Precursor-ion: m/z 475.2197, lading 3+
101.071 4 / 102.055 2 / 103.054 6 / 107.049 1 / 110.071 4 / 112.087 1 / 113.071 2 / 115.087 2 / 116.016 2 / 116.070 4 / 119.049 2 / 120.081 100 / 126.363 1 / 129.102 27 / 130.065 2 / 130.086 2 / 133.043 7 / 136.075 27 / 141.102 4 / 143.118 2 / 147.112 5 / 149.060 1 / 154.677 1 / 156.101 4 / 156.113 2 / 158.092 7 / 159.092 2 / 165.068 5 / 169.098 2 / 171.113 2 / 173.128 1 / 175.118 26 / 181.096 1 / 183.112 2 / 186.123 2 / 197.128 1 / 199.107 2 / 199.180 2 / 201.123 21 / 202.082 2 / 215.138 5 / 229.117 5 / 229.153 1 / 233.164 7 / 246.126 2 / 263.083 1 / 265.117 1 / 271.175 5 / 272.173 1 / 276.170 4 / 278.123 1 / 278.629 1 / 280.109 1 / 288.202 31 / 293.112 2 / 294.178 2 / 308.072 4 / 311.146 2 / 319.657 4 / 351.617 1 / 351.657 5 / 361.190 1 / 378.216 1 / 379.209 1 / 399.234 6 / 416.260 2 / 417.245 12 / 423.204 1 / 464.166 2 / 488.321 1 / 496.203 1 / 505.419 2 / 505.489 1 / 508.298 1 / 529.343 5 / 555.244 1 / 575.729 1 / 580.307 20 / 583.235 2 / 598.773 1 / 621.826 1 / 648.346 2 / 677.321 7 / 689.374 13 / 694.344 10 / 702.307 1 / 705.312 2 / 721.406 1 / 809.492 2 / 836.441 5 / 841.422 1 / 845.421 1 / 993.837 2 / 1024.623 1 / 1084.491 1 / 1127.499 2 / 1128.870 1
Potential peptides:
  FKM(ox)C(cam)FNYEIR	secure
Mods: oxidation on M3 and carbamidomethylation on C4
Elemental formula: C64H94N16O17S2
Precursor mass error: -3.6 ppm
Matched intensity: 56%
Backbone bonds with an ion: 8 of 9
Protein match: Mucin-5B (MUC5B, Q9HC84)
Organism: Homo sapiens
Observed mass: 1422.637 Da
Order not shown by the fragments: F1-K2
Explained peaks:
- 175.118: y1+
- 288.202: y2+
- 417.245: y3+
- 580.307: y4+
- 694.344: y5+
- 841.422: y6+
- 276.170: b2+
- 423.204: b3+
- 583.235: b4+
- 158.092: y1-NH3+
- 271.175: y2-NH3+
- 399.234: y3-H2O+
- 677.321: y5-NH3+
- 1084.491: y8-CH4SO+
- 555.244: a4+
- 265.117: internal YE-CO
- 293.112: internal YE
- 308.072: internal M(ox)C(cam)
- 102.055: E immonium
- 112.087: R-NH3 immonium
- 120.081: F immonium
- 133.043: C(cam) immonium
- 136.075: Y immonium

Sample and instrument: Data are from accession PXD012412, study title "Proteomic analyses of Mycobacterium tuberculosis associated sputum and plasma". Species listed for the study: Mycobacterium tuberculosis and Homo sapiens. Experimental condition: extract: FASP tryptic digest. Digestion: trypsin. Data were collected with HCD fragmentation on Q Exactive.